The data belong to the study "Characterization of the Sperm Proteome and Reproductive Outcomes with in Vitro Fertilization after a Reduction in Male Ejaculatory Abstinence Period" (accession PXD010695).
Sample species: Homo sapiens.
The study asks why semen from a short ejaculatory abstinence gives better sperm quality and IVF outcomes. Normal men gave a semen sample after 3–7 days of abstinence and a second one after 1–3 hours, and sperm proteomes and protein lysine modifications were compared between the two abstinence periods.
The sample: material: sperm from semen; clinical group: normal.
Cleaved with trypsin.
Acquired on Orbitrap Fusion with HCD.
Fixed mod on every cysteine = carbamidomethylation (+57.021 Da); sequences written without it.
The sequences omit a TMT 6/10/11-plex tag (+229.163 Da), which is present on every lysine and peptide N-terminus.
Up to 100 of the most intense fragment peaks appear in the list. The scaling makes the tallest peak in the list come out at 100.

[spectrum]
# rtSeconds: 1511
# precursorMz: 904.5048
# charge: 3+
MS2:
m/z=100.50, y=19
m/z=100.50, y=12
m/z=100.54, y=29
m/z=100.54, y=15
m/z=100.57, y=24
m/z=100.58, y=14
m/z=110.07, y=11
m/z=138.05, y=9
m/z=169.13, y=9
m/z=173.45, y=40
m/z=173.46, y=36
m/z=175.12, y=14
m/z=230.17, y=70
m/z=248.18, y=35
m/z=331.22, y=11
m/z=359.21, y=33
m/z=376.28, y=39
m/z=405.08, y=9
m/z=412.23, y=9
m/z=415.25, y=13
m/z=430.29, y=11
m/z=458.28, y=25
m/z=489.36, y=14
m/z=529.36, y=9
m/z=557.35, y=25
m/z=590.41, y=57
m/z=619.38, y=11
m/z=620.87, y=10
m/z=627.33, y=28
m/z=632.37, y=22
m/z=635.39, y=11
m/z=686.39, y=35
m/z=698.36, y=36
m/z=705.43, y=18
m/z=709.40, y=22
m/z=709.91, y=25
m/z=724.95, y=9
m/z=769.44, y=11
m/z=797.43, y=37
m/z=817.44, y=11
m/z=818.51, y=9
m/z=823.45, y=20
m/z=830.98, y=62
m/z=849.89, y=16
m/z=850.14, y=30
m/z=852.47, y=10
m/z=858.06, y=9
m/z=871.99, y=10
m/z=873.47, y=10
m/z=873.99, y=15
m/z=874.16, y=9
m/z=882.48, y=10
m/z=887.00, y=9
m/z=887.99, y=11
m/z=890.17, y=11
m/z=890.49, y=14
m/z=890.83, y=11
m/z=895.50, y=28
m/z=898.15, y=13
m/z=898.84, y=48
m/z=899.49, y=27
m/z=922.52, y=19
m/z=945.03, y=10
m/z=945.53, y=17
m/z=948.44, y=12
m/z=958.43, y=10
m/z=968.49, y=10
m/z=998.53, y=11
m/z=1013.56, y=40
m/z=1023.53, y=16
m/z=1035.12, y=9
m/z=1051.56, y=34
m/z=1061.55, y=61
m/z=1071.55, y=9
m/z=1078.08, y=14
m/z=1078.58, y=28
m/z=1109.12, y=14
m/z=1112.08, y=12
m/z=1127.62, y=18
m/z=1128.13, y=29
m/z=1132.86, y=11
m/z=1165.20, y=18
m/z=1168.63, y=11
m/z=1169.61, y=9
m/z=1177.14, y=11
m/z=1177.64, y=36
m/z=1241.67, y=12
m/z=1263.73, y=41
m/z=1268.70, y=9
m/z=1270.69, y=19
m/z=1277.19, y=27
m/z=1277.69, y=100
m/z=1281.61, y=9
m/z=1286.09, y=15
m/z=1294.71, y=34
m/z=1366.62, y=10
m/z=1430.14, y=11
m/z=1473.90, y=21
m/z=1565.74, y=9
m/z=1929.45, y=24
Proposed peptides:
  EVVEHVEPLRPYESLDTLK	99%
Chemical formula: C117[13C]8H201N27[15N]2O37; Monoisotopic mass: 2710.4947 Da; Bond coverage: 13 of 18; Source protein: EF-hand domain-containing family member C2 (EFHC2, Q5JST6); Position in protein: 202-220
Peak identities: 110.07 [immonium H] | 230.17 [cleaved tag] | 331.22 [a1] | 359.21 [b1] | 376.28 [y1] | 412.23 [b5(2+)] | 430.29 [a2] | 458.28 [b2] | 489.36 [y2] | 529.36 [a3] | 557.35 [b3] | 590.41 [y3] | 686.39 [b4] | 705.43 [y4] | 709.40 [b10(2+)] | 709.91 [b10(2+) isotope] | 818.51 [y5] | 823.45 [b5] | 830.98 [y12(2+)] | 895.50 [y13(2+)] | 898.84 [prec-NH3(3+)] | 922.52 [b6] | 945.03 [y14(2+)] | 945.53 [y14(2+) isotope] | 1013.56 [y15(2+)] | 1051.56 [b7] | 1061.55 [b16(2+)] | 1078.08 [y16(2+)] | 1078.58 [y16(2+) isotope] | 1112.08 [b17(2+)] | 1127.62 [y17(2+)] | 1128.13 [y17(2+) isotope] | 1177.14 [y18(2+)] | 1277.69 [y9-NH3] | 1294.71 [y9]